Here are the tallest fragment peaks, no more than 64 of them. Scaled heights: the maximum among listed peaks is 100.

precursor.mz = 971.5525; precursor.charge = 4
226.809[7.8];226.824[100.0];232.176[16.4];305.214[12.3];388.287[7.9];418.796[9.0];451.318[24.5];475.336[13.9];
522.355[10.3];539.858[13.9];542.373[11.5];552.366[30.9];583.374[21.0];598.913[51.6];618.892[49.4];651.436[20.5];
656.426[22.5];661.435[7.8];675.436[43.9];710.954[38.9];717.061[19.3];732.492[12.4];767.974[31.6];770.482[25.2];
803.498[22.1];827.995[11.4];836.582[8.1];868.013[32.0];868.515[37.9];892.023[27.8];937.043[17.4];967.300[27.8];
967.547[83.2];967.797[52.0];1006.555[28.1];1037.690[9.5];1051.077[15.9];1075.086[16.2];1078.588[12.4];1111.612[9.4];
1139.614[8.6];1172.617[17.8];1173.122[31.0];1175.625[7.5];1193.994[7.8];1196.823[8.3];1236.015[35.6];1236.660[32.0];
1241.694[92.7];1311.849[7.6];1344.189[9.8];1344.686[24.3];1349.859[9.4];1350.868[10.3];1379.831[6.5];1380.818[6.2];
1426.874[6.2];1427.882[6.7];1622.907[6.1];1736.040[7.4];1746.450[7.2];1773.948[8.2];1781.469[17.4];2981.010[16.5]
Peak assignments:
whole tag 305.214
b(2)(2+) 418.796
y(1) 451.318
b(3)(2+) 475.336
b(4)(2+) 539.858
y(4)(2+) 542.373
y(2) 552.366
b(5)(2+) 583.374
y(5)(2+) 598.913
b(6)(2+) 618.892
y(3) 651.436
y(6)(2+) 656.426
b(7)(2+) 675.436
b(8)(2+) 710.954
y(14)(3+) 717.061
b(9)(2+) 767.974
y(8)(2+) 770.482
b(10)(2+) 803.498
y(9)(2+) 827.995
b(2) 836.582
b(11)(2+) 868.013
b(11)(2+) 13C 868.515
y(11)(2+) 892.023
parent-17(4+) 967.300
parent-17(4+) 13C 967.547
parent-17(4+) 13C2 967.797
y(13)(2+) 1006.555
b(14)(2+) 1051.077
y(14)(2+) 1075.086
y(15)(2+) 1139.614
b(17)(2+) 1172.617
b(17)(2+) 13C 1173.122
y(5) 1196.823
y(6) 1311.849
b(20)(2+) 1344.189
b(20)(2+) 13C 1344.686
b(7) 1349.859
b(7) 13C 1350.868
y(7) 1426.874
y(7) 13C 1427.882
Best hit: (tmtpro)-K(tmtpro)VLESAIANAEHNDGADIDDLK(tmtpro)VTK(tmtpro)
Match confidence: very strong
Elemental formula: C145[13C]28H288N36[15N]8O54
Monoisotopic mass: 3882.1845 Da
Precursor mass error: -0.9 ppm
Share of listed intensity explained: 67%
Observed mass: 3882.181 Da
Order not shown by the fragments: K1-V2, N13-D14, G15-A16

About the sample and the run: Peptides were generated by digestion with trypsin. Run on Orbitrap Fusion Lumos.